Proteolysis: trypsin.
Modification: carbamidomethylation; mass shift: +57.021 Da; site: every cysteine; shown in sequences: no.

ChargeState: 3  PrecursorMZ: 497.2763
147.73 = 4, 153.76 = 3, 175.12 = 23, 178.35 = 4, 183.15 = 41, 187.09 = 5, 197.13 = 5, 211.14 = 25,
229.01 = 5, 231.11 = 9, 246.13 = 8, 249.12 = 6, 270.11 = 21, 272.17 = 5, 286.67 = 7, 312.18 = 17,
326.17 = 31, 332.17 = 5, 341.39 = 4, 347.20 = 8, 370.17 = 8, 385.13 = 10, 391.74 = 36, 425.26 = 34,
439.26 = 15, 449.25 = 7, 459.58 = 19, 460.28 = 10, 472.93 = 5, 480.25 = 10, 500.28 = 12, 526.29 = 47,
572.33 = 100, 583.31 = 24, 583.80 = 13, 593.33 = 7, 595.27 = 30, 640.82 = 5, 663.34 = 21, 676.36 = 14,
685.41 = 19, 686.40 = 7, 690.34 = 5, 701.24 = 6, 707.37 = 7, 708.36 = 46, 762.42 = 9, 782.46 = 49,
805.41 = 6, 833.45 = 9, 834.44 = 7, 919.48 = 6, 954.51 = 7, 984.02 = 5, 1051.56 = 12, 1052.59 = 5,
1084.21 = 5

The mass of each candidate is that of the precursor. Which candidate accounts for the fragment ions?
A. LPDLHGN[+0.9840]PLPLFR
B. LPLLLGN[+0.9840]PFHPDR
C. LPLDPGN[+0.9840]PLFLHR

C, which is LPLDPGN[+0.9840]PLFLHR.

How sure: confident
Matched peaks:
- y1, 175.12
- a2, 183.15
- b2, 211.14
- internal DPG, 270.11
- y4++, 286.67
- y2, 312.18
- internal PLD, 326.17
- internal DPGN[+0.9840], 385.13
- y6++, 391.74
- y3, 425.26
- b4, 439.26
- y7++, 449.25
- y12+++, 459.58
- internal PLDPG, 480.25
- y9++, 526.29
- y4, 572.33
- y10++, 583.80
- b6, 593.33
- internal PLDPGN[+0.9840], 595.27
- y5, 685.41
- b7-H2O, 690.34
- b7, 708.36
- y6, 782.46
- b8, 805.41
- y8, 954.51
- y9, 1051.56